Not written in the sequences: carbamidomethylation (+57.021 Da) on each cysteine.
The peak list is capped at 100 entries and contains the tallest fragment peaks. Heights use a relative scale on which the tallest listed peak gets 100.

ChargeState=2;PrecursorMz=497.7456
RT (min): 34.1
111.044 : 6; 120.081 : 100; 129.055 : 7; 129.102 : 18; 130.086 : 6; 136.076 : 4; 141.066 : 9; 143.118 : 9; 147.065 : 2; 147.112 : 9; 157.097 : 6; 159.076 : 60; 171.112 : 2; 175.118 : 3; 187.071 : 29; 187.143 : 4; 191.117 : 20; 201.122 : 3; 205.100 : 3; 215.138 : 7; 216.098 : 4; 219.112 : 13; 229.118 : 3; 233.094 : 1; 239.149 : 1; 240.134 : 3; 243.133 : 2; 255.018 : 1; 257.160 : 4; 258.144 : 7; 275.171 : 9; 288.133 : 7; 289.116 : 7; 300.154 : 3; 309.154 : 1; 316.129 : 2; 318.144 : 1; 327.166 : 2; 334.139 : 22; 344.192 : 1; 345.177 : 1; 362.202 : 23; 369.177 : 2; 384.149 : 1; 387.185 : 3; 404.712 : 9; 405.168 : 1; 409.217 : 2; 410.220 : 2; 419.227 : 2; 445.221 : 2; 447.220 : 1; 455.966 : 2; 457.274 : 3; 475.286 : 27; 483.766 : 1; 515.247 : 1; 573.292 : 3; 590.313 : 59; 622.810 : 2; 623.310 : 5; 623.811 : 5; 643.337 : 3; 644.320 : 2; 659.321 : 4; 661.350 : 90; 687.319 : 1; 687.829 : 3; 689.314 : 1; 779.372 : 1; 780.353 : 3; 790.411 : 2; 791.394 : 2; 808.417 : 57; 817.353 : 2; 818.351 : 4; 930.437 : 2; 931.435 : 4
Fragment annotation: 147.112 = y(1)+ +K; 275.171 = y(2)+ +Q; 362.202 = y(3)+ +S; 475.286 = y(4)+ +L; 590.313 = y(5)+ +D; 661.350 = y(6)+ +A; 808.417 = y(7)+ +F; 404.712 = y(7)++; 187.071 = b(2)+ +DA; 334.139 = b(3)+ +F; 129.102 = y(1)-H2O+; 130.086 = y(1)-NH3+; 257.160 = y(2)-H2O+; 258.144 = y(2)-NH3+; 344.192 = y(3)-H2O+; 345.177 = y(3)-NH3+; 457.274 = y(4)-H2O+; 573.292 = y(5)-NH3+; 643.337 = y(6)-H2O+; 644.320 = y(6)-NH3+; 790.411 = y(7)-H2O+; 791.394 = y(7)-NH3+; 316.129 = b(3)-H2O+; 159.076 = a(2)+; 191.117 = int. AF-CO; 201.122 = int. LS; 216.098 = int. SQ; 219.112 = int. AF; 229.118 = int. DL; 300.154 = int. ADL; 387.185 = int. ADLS; 447.220 = int. FADL; 120.081 = immonium F
Candidate sequences:
1. DAFADLSQK, probability 99%
Modified residues: none
Chemical formula: C43H67N11O16
Theoretical neutral mass: 993.4767 Da
Error: -0.1 ppm
Bonds covered: 7 of 8
Species: Homo sapiens
Observed mass: 993.477 Da
Residues whose order the peaks leave open: D1-A2

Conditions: Sampled organism(s): Homo sapiens. Fragment ions were generated by HCD.